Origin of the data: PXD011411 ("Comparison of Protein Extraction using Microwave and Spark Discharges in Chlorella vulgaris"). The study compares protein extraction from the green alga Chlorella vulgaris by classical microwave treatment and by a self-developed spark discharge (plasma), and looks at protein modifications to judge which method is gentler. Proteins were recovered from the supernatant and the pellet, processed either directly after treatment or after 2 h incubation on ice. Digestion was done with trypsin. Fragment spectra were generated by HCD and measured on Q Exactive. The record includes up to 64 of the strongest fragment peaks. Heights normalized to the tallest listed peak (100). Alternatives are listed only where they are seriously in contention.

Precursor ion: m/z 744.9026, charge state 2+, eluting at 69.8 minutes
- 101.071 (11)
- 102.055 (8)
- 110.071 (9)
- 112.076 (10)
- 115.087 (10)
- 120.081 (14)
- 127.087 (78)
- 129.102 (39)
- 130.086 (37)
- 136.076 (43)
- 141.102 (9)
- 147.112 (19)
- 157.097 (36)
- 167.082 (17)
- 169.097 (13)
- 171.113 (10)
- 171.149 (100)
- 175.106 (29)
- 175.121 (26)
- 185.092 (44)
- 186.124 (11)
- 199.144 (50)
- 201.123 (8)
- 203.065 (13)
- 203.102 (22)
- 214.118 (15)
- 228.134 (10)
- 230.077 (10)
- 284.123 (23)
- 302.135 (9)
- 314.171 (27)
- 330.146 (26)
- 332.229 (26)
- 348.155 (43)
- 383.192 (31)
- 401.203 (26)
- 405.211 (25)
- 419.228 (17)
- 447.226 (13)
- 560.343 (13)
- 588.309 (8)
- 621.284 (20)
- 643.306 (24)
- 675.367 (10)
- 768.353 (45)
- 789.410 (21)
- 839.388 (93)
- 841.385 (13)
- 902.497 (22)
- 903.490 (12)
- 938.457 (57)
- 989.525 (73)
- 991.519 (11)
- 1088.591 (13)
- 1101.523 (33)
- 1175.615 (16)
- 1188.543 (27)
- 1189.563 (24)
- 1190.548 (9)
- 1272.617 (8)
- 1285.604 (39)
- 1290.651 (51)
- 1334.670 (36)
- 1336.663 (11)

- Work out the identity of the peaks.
  y1 147.112, y3 332.229, y5 560.343, y6 675.367, y7 789.410, y8 902.497, y9 989.525, y10 1088.591, y11 1175.615, y12 1290.651, b2 199.144, b3 314.171, b4 401.203, y1-H2O 129.102, y1-NH3 130.086, b4-H2O 383.192, a2 171.149, int VDS-H2O 284.123, int VDS 302.135

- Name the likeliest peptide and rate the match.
  1. VVDSVSLNDLDGKK	90%